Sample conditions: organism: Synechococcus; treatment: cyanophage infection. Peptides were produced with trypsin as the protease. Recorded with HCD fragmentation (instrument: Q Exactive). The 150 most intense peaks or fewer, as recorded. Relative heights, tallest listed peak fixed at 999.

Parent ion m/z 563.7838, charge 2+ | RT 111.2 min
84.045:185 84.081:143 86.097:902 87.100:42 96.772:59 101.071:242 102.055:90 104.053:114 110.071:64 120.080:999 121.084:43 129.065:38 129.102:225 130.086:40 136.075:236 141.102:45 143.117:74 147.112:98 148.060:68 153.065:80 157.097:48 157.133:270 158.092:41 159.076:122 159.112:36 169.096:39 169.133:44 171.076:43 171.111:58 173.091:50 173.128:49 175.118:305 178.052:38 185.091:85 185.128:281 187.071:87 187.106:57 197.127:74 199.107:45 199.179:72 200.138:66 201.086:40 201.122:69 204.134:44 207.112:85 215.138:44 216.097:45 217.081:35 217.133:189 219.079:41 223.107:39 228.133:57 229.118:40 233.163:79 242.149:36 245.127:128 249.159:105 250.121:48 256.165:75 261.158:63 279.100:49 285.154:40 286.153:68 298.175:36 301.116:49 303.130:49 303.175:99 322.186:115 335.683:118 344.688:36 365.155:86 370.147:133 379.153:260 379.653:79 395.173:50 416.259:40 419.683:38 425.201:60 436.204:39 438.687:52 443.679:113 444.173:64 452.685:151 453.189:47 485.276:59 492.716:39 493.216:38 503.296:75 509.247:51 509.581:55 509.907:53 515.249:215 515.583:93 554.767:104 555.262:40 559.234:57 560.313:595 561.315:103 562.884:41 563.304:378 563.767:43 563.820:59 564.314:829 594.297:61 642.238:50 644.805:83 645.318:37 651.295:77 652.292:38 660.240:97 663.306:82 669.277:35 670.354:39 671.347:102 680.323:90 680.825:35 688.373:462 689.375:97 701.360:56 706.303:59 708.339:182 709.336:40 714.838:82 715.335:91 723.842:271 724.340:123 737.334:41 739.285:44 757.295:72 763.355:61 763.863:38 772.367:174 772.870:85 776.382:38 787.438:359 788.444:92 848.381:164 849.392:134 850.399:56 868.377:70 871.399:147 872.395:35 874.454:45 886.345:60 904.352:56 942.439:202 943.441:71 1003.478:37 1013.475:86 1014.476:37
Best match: LAAYNNTFGR (prob. 0.90)
Modified residues: none; Elemental formula: C50H75N15O15; Monoisotopic mass: 1125.5567 Da; Cleavages seen: 6 of 9; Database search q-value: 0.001; Cleavage: one end was not made by the enzyme; Order not fixed by the main ion series: N6-G9
Marked peaks: 175.118 = y1, 594.297 = y5, 708.339 = y6, 871.399 = y7, 436.204 = y7^2, 942.439 = y8, 1013.475 = y9, 185.128 = b2, 256.165 = b3, 158.092 = y1-NH3, 157.133 = a2, 86.097 = imm(L/I), 120.080 = imm(F), 136.075 = imm(Y), 87.100 = imm(L/I) 13C, 121.084 = imm(F) 13C, 709.336 = y6 13C, 872.395 = y7 13C, 943.441 = y8 13C, 1014.476 = y9 13C